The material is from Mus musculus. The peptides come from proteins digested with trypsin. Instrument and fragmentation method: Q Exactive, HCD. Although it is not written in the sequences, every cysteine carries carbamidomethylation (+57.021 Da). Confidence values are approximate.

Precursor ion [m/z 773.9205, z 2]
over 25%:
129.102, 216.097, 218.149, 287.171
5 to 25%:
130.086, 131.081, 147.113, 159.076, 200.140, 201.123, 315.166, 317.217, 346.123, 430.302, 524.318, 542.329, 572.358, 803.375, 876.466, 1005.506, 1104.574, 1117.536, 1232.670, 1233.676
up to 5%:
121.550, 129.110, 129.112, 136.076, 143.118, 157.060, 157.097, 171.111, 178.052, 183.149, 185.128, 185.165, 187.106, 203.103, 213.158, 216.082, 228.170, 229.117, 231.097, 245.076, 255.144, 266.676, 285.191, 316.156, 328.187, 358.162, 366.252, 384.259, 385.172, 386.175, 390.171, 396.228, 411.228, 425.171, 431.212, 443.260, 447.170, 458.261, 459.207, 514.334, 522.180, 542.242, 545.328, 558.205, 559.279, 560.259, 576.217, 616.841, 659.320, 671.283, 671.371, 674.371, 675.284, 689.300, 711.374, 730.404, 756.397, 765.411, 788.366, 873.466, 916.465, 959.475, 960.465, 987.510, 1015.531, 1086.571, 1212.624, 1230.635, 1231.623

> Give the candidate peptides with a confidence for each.
1) SAGVKVETTEDLVAK: 0.99

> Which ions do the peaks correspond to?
{"147.113": "y1", "218.149": "y2", "317.217": "y3", "430.302": "y4", "545.328": "y5", "674.371": "y6", "876.466": "y8", "1005.506": "y9", "1104.574": "y10", "1232.670": "y11", "616.841": "y11++", "730.404": "y14++", "159.076": "b2", "216.097": "b3", "315.166": "b4", "443.260": "b5", "542.329": "b6", "671.371": "b7", "873.466": "b9", "1117.536": "b11", "129.102": "y1-H2O", "130.086": "y1-NH3", "200.140": "y2-H2O", "201.123": "y2-NH3", "1086.571": "y10-H2O", "524.318": "b6-H2O", "131.081": "a2", "287.171": "a4", "514.334": "a6", "765.411": "prec-NH3++", "143.118": "int(VA-CO)", "157.097": "int(GV)", "171.111": "int(VA)", "185.165": "int(LV-CO)", "203.103": "int(TT)", "213.158": "int(LV)", "228.170": "int(VK)", "229.117": "int(VE)", "231.097": "int(ET)", "245.076": "int(ED)", "285.191": "int(GVK)", "328.187": "int(DLV)", "346.123": "int(TED)", "358.162": "int(EDL)", "384.259": "int(GVKV)", "431.212": "int(VETT)", "447.170": "int(TTED)", "458.261": "int(KVET)", "459.207": "int(TEDL)", "1233.676": "y11 M+1"}

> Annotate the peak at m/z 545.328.
The peak at m/z 545.328 is y5: the last 5 residues (DLVAK), charge 1+.

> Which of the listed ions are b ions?
b2, b3, b4, b5, b6, b7, b9 and b11.

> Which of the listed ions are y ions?
y1, y2, y3, y4, y5, y6, y8, y9, y10, y11 and y14.